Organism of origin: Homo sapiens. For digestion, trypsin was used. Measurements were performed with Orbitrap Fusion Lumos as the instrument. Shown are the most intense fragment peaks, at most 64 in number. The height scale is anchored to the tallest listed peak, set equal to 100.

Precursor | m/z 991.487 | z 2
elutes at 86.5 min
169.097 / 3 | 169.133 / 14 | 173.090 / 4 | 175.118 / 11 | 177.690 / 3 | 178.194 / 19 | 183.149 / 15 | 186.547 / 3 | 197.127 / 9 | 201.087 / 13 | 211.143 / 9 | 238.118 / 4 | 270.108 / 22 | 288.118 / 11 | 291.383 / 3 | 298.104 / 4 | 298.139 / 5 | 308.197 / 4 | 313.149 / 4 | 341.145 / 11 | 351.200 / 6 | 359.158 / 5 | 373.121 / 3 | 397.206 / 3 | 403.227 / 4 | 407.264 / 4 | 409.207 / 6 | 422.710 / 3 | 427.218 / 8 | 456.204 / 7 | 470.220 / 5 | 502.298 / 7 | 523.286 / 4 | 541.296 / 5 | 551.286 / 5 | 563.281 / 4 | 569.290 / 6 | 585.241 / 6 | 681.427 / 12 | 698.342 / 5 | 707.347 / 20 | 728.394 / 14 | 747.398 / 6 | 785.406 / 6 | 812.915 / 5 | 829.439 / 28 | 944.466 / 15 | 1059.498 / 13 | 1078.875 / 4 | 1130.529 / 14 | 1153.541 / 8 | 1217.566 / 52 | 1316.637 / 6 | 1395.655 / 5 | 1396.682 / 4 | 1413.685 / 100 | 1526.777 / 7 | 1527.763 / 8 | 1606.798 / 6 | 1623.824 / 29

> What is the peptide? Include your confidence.
1. AESAPLPVSADDTPEVLN[+0.9840]R (probable, 95%)

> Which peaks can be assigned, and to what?
y1 175.118, y3 403.227, y4 502.298, y6 728.394, y7 829.439, y8 944.466, y9 1059.498, y10 1130.529, y11 1217.566, y12 1316.637, y13 1413.685, y13++ 707.347, y14 1526.777, y15 1623.824, b2 201.087, b3 288.118, b4 359.158, b5 456.204, b6 569.290, b12 1153.541, y13-H2O 1395.655, y13-H2O++ 698.342, y15-NH3 1606.798, b3-H2O 270.108, b4-H2O 341.145, b6-H2O 551.286, b8-H2O 747.398, a2 173.090, a6 541.296, internal-AP 169.097, internal-PV-CO 169.133, internal-PL-CO 183.149, internal-PV 197.127, internal-PL 211.143, internal-PLP 308.197, internal-PLPV 407.264, internal-TPEV 427.218